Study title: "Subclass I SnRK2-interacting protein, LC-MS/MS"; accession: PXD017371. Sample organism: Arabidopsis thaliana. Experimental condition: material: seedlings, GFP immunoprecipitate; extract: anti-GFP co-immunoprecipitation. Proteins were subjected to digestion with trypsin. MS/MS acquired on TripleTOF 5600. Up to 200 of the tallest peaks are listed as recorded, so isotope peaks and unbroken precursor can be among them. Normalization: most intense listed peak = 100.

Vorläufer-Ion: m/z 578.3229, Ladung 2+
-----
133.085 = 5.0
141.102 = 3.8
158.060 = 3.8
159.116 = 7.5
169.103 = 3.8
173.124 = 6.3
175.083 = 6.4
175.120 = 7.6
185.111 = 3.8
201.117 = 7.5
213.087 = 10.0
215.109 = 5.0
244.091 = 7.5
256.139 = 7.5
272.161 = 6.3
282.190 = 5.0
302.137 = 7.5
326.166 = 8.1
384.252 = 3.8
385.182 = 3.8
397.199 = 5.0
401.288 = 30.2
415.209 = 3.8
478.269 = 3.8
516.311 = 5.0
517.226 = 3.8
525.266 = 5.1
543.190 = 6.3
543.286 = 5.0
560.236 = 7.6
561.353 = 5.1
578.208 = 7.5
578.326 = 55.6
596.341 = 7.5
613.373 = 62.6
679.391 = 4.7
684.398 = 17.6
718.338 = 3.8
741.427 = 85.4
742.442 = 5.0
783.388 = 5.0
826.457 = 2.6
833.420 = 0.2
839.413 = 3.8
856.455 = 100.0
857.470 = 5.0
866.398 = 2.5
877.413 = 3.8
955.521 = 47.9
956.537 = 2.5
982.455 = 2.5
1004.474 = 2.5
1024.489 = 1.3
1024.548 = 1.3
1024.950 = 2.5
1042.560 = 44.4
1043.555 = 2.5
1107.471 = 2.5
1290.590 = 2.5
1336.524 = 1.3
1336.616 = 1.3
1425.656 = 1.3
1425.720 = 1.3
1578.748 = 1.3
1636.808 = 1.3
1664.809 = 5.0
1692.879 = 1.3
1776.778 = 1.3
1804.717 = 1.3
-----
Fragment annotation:
175.120 y1
401.288 y3
516.311 y4
613.373 y5
684.398 y6
741.427 y7
856.455 y8
955.521 y9
478.269 y9++
1042.560 y10
543.286 b6
596.341 y5-NH3
839.413 y8-NH3
1024.548 y10-H2O
525.266 b6-H2O
578.326 parent++
213.087 PD internal
302.137 SVD internal
1043.555 y10 iso1
Peptide matches:
#1 ISVDGAPDLLR	99%
Elemental formula: C50H86N14O17
Monoisotopic mass: 1154.6295 Da
Backbone bonds with an ion: 9 of 10
Residues the ladder does not order: none